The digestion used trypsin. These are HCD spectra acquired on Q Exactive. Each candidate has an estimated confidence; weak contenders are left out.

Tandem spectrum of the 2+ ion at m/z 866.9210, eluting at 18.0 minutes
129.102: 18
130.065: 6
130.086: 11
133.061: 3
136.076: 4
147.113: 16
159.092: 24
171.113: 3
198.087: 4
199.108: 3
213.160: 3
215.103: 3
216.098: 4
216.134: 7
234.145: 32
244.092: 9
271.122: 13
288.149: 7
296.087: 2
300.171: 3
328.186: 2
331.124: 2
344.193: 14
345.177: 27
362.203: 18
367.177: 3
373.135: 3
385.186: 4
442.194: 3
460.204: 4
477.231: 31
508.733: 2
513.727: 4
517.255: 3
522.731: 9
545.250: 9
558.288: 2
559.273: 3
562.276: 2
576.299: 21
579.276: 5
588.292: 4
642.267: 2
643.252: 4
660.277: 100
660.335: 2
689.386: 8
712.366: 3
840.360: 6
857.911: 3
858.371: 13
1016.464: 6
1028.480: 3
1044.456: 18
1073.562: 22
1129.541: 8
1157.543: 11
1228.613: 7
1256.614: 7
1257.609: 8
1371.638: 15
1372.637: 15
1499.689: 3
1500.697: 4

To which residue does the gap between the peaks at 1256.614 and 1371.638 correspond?
With a residue mass of 115.027, aspartate (D) matches the gap of 115.024.

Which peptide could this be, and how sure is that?
#1 MRQEDPTWIVDQSK (99%)

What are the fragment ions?
147.113 -> y1; 234.145 -> y2; 362.203 -> y3; 477.231 -> y4; 576.299 -> y5; 689.386 -> y6; 1073.562 -> y9; 288.149 -> b2; 545.250 -> b4; 660.277 -> b5; 858.371 -> b7; 1044.456 -> b8; 522.731 -> b8++; 1157.543 -> b9; 579.276 -> b9++; 1256.614 -> b10; 1371.638 -> b11; 1499.689 -> b12; 129.102 -> y1-H2O; 130.086 -> y1-NH3; 216.134 -> y2-H2O; 344.193 -> y3-H2O; 345.177 -> y3-NH3; 460.204 -> y4-NH3; 558.288 -> y5-H2O; 559.273 -> y5-NH3; 271.122 -> b2-NH3; 642.267 -> b5-H2O; 643.252 -> b5-NH3; 840.360 -> b7-H2O; 513.727 -> b8-H2O++; 517.255 -> a4; 1016.464 -> a8; 1129.541 -> a9; 1228.613 -> a10; 857.911 -> precursor-H2O++; 171.113 -> int. PT-CO; 198.087 -> int. QS-H2O; 199.108 -> int. PT; 213.160 -> int. IV; 215.103 -> int. VD; 216.098 -> int. QS; 244.092 -> int. DQ; 300.171 -> int. WI; 328.186 -> int. IVD; 331.124 -> int. DQS; 367.177 -> int. PTW-H2O; 373.135 -> int. QED; 385.186 -> int. PTW; 712.366 -> int. PTWIVD; 159.092 -> immonium W; 1257.609 -> b10 isotope; 1372.637 -> b11 isotope; 1500.697 -> b12 isotope

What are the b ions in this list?
b2, b4, b5, b7, b8, b9, b10, b11 and b12.

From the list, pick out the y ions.
y1, y2, y3, y4, y5, y6 and y9.